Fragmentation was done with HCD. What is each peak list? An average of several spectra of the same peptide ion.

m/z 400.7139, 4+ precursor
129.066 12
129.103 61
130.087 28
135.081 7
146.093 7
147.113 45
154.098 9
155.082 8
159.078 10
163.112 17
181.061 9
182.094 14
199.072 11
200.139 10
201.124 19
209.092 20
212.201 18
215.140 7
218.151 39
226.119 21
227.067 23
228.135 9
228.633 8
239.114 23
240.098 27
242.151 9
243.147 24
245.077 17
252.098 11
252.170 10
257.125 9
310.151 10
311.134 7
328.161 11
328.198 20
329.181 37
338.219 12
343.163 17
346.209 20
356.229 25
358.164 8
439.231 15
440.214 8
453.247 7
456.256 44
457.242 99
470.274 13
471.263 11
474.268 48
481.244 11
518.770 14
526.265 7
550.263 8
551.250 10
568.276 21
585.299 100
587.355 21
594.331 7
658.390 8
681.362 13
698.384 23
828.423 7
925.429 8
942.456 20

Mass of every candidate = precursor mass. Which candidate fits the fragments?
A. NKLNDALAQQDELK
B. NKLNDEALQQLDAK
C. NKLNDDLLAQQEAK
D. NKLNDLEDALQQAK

D fits best. A count of matched b and y ions gives 5 for A, 6 for B, 6 for C and 12 for D.

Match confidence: 99%
Fragment ions:
129.103: y1-H2O
130.087: y1-NH3
147.113: y1
200.139: y2-H2O
201.124: y2-NH3
218.151: y2
226.119: b2-NH3
227.067: int. ED-H2O
228.135: int. LN
242.151: int. LQ
243.147: b2
245.077: int. ED
257.125: int. QQ
328.161: int. QQA
328.198: y3-H2O
329.181: y3-NH3
338.219: b3-H2O
343.163: int. LND
346.209: y3
356.229: b3
358.164: int. DLE
453.247: b4-NH3
456.256: y4-H2O
457.242: y4-NH3
470.274: b4
471.263: int. KLND
474.268: y4
568.276: b5-NH3
585.299: b5
587.355: y5
658.390: y6
681.362: b6-NH3
698.384: b6
925.429: b8-NH3
942.456: b8